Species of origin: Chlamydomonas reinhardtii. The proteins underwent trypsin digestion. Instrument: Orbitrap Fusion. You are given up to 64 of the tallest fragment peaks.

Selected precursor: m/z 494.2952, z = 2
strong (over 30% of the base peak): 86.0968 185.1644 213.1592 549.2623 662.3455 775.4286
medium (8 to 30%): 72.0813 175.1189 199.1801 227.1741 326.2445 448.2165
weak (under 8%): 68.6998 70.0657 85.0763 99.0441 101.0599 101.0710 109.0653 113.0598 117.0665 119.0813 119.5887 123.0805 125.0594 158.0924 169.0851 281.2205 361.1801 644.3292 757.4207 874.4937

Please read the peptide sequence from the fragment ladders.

The uncharged mass of the precursor at m/z 494.2952 (2+) is 986.576 Da.

The y series goes from the C-terminus, and its starting value is water plus a proton (19.018):
y1 175.1189: +156.1011 = R
y? 361.1801: +186.0612 = a mass that would fit W, or A + D, or E + G
y? 448.2165: +87.0364 = S
y? 549.2623: +101.0458 = T
y? 662.3455: +113.0832 = L/I
y? 775.4286: +113.0831 = L/I
y? 874.4937: +99.0651 = V
From the last y ion to the intact peptide (MH+): 113.09 = L/I

b ladder as read from the N-terminus, with a proton (1.007) as the base:
b2 213.1592: +212.1519 = a mass that would fit L/I + V
b3 326.2445: +113.0853 = L/I

Sequence with mass gaps: LVLLTS(186.0612 Da)R. Any L could be I.

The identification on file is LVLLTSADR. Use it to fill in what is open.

AD accounts for the 186.0612 gap (calc. 186.064).
Its calculated mass is 986.576 Da, and the precursor gives 986.576.

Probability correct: 0.99
Annotated peaks: a(2) (185.1644) | y(7) (775.4286) | imm. L/I (86.0968) | y(5) (549.2623) | b(2) (213.1592) | y(6) (662.3455) | imm. V (72.0813) | y(1) (175.1189) | b(3) (326.2445) | int. LL-CO (199.1801) | y(4) (448.2165) | int. LL (227.1741) | y(8) (874.4937) | y(3) (361.1801) | y(7)-H2O (757.4207) | y(6)-H2O (644.3292) | y(1)-NH3 (158.0924)